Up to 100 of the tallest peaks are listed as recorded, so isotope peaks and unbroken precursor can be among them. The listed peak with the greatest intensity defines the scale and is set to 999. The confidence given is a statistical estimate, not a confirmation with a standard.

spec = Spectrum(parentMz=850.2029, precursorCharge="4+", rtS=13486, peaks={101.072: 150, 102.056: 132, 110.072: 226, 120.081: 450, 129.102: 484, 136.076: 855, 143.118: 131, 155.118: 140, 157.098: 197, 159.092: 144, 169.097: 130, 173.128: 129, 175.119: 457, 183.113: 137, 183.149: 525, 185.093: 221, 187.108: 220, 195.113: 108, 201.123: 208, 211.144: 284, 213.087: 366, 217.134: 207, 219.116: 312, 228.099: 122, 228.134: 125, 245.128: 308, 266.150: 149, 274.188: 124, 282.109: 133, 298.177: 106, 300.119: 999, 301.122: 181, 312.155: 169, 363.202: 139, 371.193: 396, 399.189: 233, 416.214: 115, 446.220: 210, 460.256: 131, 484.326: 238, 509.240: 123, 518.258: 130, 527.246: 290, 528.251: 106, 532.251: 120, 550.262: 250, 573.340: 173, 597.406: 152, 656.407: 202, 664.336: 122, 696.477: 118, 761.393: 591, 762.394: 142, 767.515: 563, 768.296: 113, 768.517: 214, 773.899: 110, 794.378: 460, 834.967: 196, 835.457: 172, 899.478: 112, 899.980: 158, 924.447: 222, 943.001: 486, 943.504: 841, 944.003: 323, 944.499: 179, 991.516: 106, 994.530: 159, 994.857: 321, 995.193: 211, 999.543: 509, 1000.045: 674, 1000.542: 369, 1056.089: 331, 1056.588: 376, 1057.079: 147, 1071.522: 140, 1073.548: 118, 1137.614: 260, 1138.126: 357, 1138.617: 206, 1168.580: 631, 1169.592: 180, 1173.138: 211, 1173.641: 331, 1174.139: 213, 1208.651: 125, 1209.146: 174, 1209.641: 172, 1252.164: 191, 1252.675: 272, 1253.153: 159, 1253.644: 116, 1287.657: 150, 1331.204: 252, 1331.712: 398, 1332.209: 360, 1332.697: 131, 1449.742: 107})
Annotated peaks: 300.119 b(3) | 136.076 Imm-Y | 943.504 y(16)^2+ isotope | 1000.045 y(17)^2+ isotope | 767.515 y(7) | 999.543 y(17)^2+ | 943.001 y(16)^2+ | 175.119 y(1) | 1331.712 y(24)^2+ isotope | 371.193 a(4) | 1056.588 y(18)^2+ isotope | 1000.542 y(17)^2+ 2nd isotope | 1332.209 y(24)^2+ 2nd isotope | 1173.641 y(20)^2+ isotope | 1056.089 y(18)^2+ | 944.003 y(16)^2+ 2nd isotope | 527.246 b(5) | 1252.675 y(22)^2+ isotope | 1137.614 y(19)^2+ | 1331.204 y(24)^2+ | 484.326 y(4) | 399.189 b(4) | 185.093 b(2) | 768.517 y(7) isotope | 1174.139 y(20)^2+ 2nd isotope | 1173.138 y(20)^2+ | 157.098 a(2) | 834.967 y(14)^2+ | 1252.164 y(22)^2+ | 301.122 b(3) isotope | 944.499 y(16)^2+ 3rd isotope | 1209.146 y(21)^2+ isotope | 1209.641 y(21)^2+ 2nd isotope | 312.155 int. PDV | 899.980 y(15)^2+ isotope | 597.406 y(5) | 101.072 Imm-Q | 1071.522 b(20)-NH3^2+ | 282.109 b(3)-H2O | 102.056 Imm-E | 1208.651 y(21)^2+ | 274.188 y(2) | 509.240 b(5)-H2O | 696.477 y(6) | 899.478 y(15)^2+ | 298.177 int. PIS | 528.251 b(5) isotope
Peptide call: SPDVQPISASAAYILSEIC(+57.02)RDKNDAVLPLVR
Confidence: 99%
PTMs: carbamidomethylation on C19
Chemical formula: C148H245N41O48S
Calculated monoisotopic mass: 3396.7711 Da
Cleavages seen: 20 of 30
From protein: Ras GTPase-activating protein 2 (RASA2, Q15283)
Position in protein: 336-366
Organism: Homo sapiens
Order taken from the database: S1-P2, P6-I7, S8-A9, I18-D24, P28-L29

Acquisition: The sample was prepared from Homo sapiens. Sample details: material: primary fibroblasts; treatment: untreated control; extract: nuclear protein fraction; method: LC-MS/MS Q Exactive, data-dependent, label-free. Proteolysis: trypsin. Precursors were fragmented using HCD.